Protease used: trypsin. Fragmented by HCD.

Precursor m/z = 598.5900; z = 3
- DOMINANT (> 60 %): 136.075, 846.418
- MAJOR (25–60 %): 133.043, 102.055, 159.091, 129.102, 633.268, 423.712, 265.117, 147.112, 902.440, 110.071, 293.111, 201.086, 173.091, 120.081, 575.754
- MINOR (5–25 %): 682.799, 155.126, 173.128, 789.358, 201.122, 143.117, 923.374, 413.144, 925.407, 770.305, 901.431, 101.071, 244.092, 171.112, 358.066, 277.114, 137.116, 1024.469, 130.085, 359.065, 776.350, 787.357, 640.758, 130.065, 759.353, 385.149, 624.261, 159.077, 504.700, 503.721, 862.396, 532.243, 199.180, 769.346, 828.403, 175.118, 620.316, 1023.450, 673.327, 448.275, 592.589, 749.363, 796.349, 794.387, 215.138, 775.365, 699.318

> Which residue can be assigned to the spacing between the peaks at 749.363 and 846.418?
The interval measures 97.055 and matches proline (P), residue mass 97.053.

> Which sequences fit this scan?
* QDWVDSGC(cam)PEESKEK	0.99

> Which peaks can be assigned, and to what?
y1 at 147.112, y5 at 620.316, y6 at 749.363, y7 at 846.418, y7^2 at 423.712, y8^2 at 503.721, y9^2 at 532.243, y10^2 at 575.754, y11^2 at 633.268, y12^2 at 682.799, b2 at 244.092, y1-H2O at 129.102, y1-NH3 at 130.085, y7-H2O at 828.403, y11-H2O^2 at 624.261, b3-NH3 at 413.144, b7-H2O at 770.305, a1 at 101.071, parent-H2O^3 at 592.589, imm. E at 102.055, imm. C(cam) at 133.043, imm. W at 159.091

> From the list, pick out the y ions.
y1, y5, y6, y7, y8, y9, y10, y11 and y12.